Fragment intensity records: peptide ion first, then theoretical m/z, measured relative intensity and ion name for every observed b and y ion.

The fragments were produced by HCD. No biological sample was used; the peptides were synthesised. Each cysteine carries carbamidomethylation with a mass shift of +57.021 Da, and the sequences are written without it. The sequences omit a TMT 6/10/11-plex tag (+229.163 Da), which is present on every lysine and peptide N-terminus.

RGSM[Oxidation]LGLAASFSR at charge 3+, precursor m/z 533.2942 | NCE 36
[175.119,48] (y1)
[193.639,4] (b1^2)
[222.150,4] (b2^2)
[262.151,7] (y2)
[265.666,7] (b3^2)
[339.184,15] (b4^2)
[395.726,4] (b5^2)
[409.219,15] (y3)
[424.237,22] (b6^2)
[480.779,22] (b7^2)
[496.251,44] (y4)
[516.297,22] (b8^2)
[551.816,19] (b9^2)
[567.289,78] (y5)
[595.332,22] (b10^2)
[638.326,100] (y6)
[677.360,4] (b4)
[751.410,26] (y7)
[808.431,48] (y8)
[847.466,7] (b6)
[921.515,15] (y9)

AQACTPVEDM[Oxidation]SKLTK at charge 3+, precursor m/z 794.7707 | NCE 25
[301.207,29] (b1)
[376.276,14] (y1)
[429.266,14] (b2)
[591.370,100] (y6^2)
[648.883,14] (y7^2)
[761.381,29] (b5)
[811.465,14] (y10^2)
[942.005,14] (y12^2)
[953.494,14] (b13^2)
[977.523,29] (y13^2)
[1041.552,14] (y14^2)
[1086.545,14] (b8)
[1201.572,57] (b9)

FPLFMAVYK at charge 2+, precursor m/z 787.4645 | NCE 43
[376.276,51] (y1)
[377.239,100] (b1)
[474.291,16] (b2)
[539.339,70] (y2)
[587.375,27] (b3)
[638.407,29] (y3)
[709.445,26] (y4)
[734.444,25] (b4)
[840.485,19] (y5)
[865.484,19] (b5)
[936.521,18] (b6)
[987.553,12] (y6)
[1035.590,6] (b7)
[1100.638,2] (y7)
[1197.690,13] (y8)

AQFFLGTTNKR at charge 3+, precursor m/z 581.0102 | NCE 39
[175.119,38] (y1)
[266.692,8] (y2^2)
[301.207,37] (b1)
[323.714,5] (y3^2)
[374.237,6] (y4^2)
[424.761,7] (y5^2)
[429.266,71] (b2)
[453.272,7] (y6^2)
[509.814,9] (y7^2)
[576.334,100] (b3)
[583.348,8] (y8^2)
[646.420,4] (y3)
[656.882,11] (y9^2)
[720.912,15] (y10^2)
[723.403,57] (b4)
[747.467,5] (y4)
[783.956,30] (b10^2)
[836.487,14] (b5)
[848.515,6] (y5)
[893.508,12] (b6)
[905.537,25] (y6)
[994.556,4] (b7)
[1018.621,13] (y7)
[1165.689,9] (y8)
[1312.757,4] (y9)

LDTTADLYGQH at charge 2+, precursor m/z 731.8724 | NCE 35
[156.077,100] (y1)
[284.135,4] (y2)
[341.157,20] (y3)
[343.254,10] (b1)
[458.281,26] (b2)
[504.220,9] (y4)
[559.329,9] (b3)
[617.304,5] (y5)
[660.377,13] (b4)
[731.414,10] (b5)
[846.441,97] (b6)
[959.525,41] (b7)
[1122.588,13] (b8)
[1179.609,13] (b9)
[1307.668,11] (b10)

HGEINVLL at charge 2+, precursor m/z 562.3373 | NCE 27
[132.102,1] (y1)
[245.186,13] (y2)
[333.692,3] (b4^2)
[344.254,1] (y3)
[390.714,100] (b5^2)
[440.248,91] (b6^2)
[496.790,7] (b7^2)
[553.293,3] (b3)
[666.377,4] (b4)
[780.420,15] (b5)
[879.489,22] (b6)
[992.573,2] (b7)

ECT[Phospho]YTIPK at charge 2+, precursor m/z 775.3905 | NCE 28
[359.213,19] (b1)
[376.276,17] (y1)
[473.328,100] (y2)
[519.243,8] (b2)
[586.413,13] (y3)
[687.460,15] (y4)
[700.257,4] (b3)
[850.524,30] (y5)
[964.368,3] (b5)
[1077.453,9] (b6)
[1174.505,3] (b7)
[1191.568,3] (y7)

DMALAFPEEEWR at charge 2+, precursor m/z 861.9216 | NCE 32
[175.119,32] (y1)
[345.197,49] (b1)
[361.198,77] (y2)
[476.238,33] (b2)
[490.241,20] (y3)
[547.275,59] (b3)
[619.283,24] (y4)
[660.359,61] (b4)
[731.396,100] (b5)
[845.379,50] (y6)
[878.464,92] (b6)
[992.447,35] (y7)
[1063.484,43] (y8)
[1104.560,12] (b8)
[1176.568,32] (y9)
[1233.602,14] (b9)
[1247.605,33] (y10)
[1362.645,25] (b10)
[1378.646,40] (y11)

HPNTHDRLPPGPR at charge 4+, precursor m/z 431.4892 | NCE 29
[175.119,18] (y1)
[184.118,9] (b1^2)
[213.627,2] (y4^2)
[262.153,14] (y5^2)
[272.172,7] (y2)
[289.666,14] (b3^2)
[303.175,1] (y8^3)
[329.193,10] (y3)
[340.190,3] (b4^2)
[348.861,7] (y9^3)
[363.191,18] (b7^3)
[367.229,100] (b1)
[382.544,3] (y10^3)
[396.746,26] (y7^2)
[400.886,5] (b8^3)
[408.719,2] (b5^2)
[420.558,2] (y11^3)
[426.246,50] (y4)
[433.237,5] (b9^3)
[452.909,36] (y12^3)
[454.259,21] (y8^2)
[466.233,8] (b6^2)
[484.595,4] (b11^3)
[522.789,38] (y9^2)
[523.299,52] (y5)
[544.283,11] (b7^2)
[573.312,51] (y10^2)
[578.325,9] (b3)
[600.825,6] (b8^2)
[630.334,58] (y11^2)
[636.383,5] (y6)
[649.352,1] (b9^2)
[678.860,18] (y12^2)
[679.372,15] (b4)
[726.389,1] (b11^2)
[792.484,1] (y7)
[931.458,1] (b6)

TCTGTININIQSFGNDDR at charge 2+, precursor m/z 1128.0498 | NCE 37
[175.119,91] (y1)
[290.146,100] (y2)
[331.218,33] (b1)
[491.249,32] (b2)
[576.237,16] (y5)
[592.296,23] (b3)
[649.318,20] (b4)
[723.306,9] (y6)
[750.365,42] (b5)
[810.338,25] (y7)
[863.449,33] (b6)
[938.396,20] (y8)
[977.492,57] (b7)
[1051.480,13] (y9)
[1090.576,19] (b8)
[1165.523,18] (y10)
[1204.619,27] (b9)
[1278.607,8] (y11)
[1317.703,10] (b10)
[1392.650,11] (y12)
[1445.762,9] (b11)

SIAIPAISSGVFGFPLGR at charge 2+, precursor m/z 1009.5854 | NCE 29
[175.119,2] (y1)
[317.202,8] (b1)
[430.286,14] (b2)
[442.277,6] (y4)
[501.323,48] (b3)
[614.407,74] (b4)
[646.367,2] (y6)
[702.885,1] (y14^2)
[782.497,3] (b6)
[793.436,2] (y7)
[895.581,5] (b7)
[949.525,2] (y9)
[982.613,1] (b8)
[1036.557,3] (y10)
[1123.589,9] (y11)
[1126.667,1] (b10)
[1225.735,2] (b11)
[1236.674,3] (y12)
[1307.711,4] (y13)
[1372.804,2] (b12)
[1404.763,100] (y14)
[1429.825,1] (b13)
[1517.848,9] (y15)
[1576.894,3] (b14)
[1588.885,11] (y16)
[1701.969,4] (y17)

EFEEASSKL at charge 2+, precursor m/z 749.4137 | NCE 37
[359.213,100] (b1)
[489.360,22] (y2)
[506.281,30] (b2)
[576.392,27] (y3)
[635.324,46] (b3)
[663.424,36] (y4)
[683.866,32] (b8^2)
[734.461,39] (y5)
[764.366,51] (b4)
[835.404,29] (b5)
[863.504,27] (y6)
[922.436,21] (b6)
[992.546,18] (y7)
[1009.468,11] (b7)
[1139.615,31] (y8)

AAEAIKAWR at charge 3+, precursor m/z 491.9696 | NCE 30
[175.119,100] (y1)
[301.207,22] (b1)
[361.198,9] (y2)
[372.244,19] (b2)
[395.250,5] (y4^2)
[432.235,11] (y3)
[451.792,5] (y5^2)
[487.311,40] (y6^2)
[501.287,43] (b3)